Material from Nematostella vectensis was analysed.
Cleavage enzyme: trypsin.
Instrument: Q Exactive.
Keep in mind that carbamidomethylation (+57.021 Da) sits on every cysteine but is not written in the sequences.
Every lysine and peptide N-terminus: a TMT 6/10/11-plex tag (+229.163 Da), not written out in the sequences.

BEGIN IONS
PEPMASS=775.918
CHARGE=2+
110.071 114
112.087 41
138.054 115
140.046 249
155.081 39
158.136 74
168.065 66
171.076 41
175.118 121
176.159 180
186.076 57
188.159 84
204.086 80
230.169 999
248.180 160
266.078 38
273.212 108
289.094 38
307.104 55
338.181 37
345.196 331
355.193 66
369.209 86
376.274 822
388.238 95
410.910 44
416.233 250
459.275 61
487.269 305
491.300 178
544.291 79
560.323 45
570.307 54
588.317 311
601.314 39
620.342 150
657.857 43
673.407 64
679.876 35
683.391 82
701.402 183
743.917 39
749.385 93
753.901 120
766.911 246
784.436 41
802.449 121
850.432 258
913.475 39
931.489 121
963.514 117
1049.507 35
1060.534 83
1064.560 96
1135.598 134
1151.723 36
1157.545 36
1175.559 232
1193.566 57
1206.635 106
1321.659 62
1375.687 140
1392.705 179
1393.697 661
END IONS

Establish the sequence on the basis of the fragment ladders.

From precursor m/z 775.918 and charge 2+, the neutral mass comes to 1549.821 Da.

Beginning at water plus a proton (19.018), read the y ions from the C-terminus:
y1 376.274: +357.256 = K(+229.16)
y2 491.300: +115.026 = D
y3 620.342: +129.042 = E
y4 749.385: +129.043 = E
y5 850.432: +101.047 = T
y6 963.514: +113.082 = L/I
y7 1064.560: +101.046 = T
y8 1135.598: +71.038 = A
y9 1206.635: +71.037 = A
Remaining mass between the last y ion and MH+: 344.19 = D with the terminal +229.16

b-ion series, N-terminus onward, starting at 1.007 (a proton):
b1 345.196: +344.189 = D with the terminal +229.16
b2 416.233: +71.037 = A
b3 487.269: +71.036 = A
b4 588.317: +101.048 = T
b5 701.402: +113.085 = L/I
b6 802.449: +101.047 = T
b7 931.489: +129.040 = E
b8 1060.534: +129.045 = E
b9 1175.559: +115.025 = D
How far from the last b ion to MH+ minus water? 357.26 = K(+229.16)

The peptide in the match is DAATITEEDK, at 1549.824 Da by calculation. The steps do not tell L from I, so the letters chosen there are not shown by the ladders.

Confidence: 99%
Labelled peaks:
  230.169 intact tag
  345.196 b1
  376.274 y1
  388.238 a2
  416.233 b2
  459.275 a3
  487.269 b3
  491.300 y2
  560.323 a4
  570.307 b4-H2O
  588.317 b4
  620.342 y3
  673.407 a5
  683.391 b5-H2O
  701.402 b5
  749.385 y4
  766.911 precursor-H2O 2+
  784.436 b6-H2O
  802.449 b6
  850.432 y5
  913.475 b7-H2O
  931.489 b7
  963.514 y6
  1060.534 b8
  1064.560 y7
  1135.598 y8
  1157.545 b9-H2O
  1175.559 b9
  1206.635 y9